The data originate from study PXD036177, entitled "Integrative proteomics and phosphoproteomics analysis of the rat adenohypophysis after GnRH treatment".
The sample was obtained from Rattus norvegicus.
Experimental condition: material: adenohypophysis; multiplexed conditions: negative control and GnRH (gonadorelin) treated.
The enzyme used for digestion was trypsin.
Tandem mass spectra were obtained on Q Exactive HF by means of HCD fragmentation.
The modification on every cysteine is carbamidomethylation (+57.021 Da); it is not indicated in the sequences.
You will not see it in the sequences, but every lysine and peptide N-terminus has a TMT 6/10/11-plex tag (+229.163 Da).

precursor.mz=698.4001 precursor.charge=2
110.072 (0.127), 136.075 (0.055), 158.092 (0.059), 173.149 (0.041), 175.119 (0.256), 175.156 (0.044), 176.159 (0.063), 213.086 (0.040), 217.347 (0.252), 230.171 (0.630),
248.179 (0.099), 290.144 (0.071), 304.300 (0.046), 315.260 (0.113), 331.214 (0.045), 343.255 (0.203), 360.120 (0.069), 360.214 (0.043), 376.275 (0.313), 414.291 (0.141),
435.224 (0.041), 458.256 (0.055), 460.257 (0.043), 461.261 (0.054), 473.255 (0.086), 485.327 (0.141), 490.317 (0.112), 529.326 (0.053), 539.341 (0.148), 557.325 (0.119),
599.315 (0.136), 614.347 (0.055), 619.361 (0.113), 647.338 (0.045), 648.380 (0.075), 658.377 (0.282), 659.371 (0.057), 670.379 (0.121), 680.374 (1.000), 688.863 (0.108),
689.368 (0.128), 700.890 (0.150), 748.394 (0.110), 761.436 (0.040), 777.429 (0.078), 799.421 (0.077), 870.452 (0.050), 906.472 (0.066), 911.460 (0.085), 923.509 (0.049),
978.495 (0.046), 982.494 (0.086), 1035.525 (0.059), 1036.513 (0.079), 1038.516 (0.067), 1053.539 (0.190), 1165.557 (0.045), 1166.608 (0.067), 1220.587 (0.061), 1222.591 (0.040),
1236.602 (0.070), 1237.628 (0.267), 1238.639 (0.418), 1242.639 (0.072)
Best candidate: IAAYEEGGK
Confidence in the match: 99%
Error: +3.2 ppm; Backbone bonds with an ion: 7 of 8; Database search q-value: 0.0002; Source protein: 1-phosphatidylinositol 4,5-bisphosphate phosphodiesterase beta-1 (Plcb1, P10687); Residues: 747-755; Order not shown by the fragments: none
Fragment ions:
230.171 cleaved tag
376.275 y1+
343.255 b1+
1053.539 y8+
485.327 b3+
414.291 b2+
315.260 a1+
619.361 y4+
490.317 y3+
748.394 y5+
982.494 y7+
911.460 y6+
1036.513 y8-NH3+
777.429 b5+
648.380 b4+
906.472 b6+
1035.525 y8-H2O+
136.075 imm(Y)